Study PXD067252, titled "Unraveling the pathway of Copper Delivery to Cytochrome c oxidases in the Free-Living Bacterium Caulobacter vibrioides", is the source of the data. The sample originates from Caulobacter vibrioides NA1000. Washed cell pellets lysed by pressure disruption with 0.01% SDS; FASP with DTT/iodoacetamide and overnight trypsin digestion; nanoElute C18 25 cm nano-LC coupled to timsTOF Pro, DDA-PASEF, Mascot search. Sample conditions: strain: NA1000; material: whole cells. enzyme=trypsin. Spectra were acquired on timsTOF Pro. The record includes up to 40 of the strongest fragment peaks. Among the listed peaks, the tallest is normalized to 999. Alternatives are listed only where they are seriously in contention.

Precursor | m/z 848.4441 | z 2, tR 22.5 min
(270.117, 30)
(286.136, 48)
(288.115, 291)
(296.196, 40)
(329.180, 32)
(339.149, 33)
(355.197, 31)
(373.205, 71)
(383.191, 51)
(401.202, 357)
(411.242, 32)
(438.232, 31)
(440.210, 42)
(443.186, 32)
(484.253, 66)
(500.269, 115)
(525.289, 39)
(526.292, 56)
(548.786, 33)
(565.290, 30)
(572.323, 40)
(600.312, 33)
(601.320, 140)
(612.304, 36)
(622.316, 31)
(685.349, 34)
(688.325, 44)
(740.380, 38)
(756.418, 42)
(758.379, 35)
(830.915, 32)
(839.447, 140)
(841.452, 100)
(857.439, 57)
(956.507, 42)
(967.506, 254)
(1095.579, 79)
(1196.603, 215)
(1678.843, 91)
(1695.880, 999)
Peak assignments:
- y_3, 411.242
- y_4, 525.289
- y_6, 740.380
- y_7, 839.447
- y_9, 967.506
- y_9 2+, 484.253
- y_10, 1095.579
- y_11, 1196.603
- b_3, 288.115
- b_4, 401.202
- b_5, 500.269
- b_6, 601.320
- b_9, 857.439
- b_10, 956.507
- b_4-H2O, 383.191
- a_4, 373.205
- p, 1695.880
- int(VTQ), 329.180
Candidate: ADTLVTQGAVQSNHVR
Estimated confidence: 99%
Runners-up: none close
Molecular formula: C70H118N24O25
Theoretical neutral mass: 1694.8700 Da
Precursor mass error: +2.2 ppm
Source protein: D-cysteine desulfhydrase (CCNA_02112, A0A0H3CB47)
Species: Caulobacter vibrioides
Peptide ends: one end was not made by the enzyme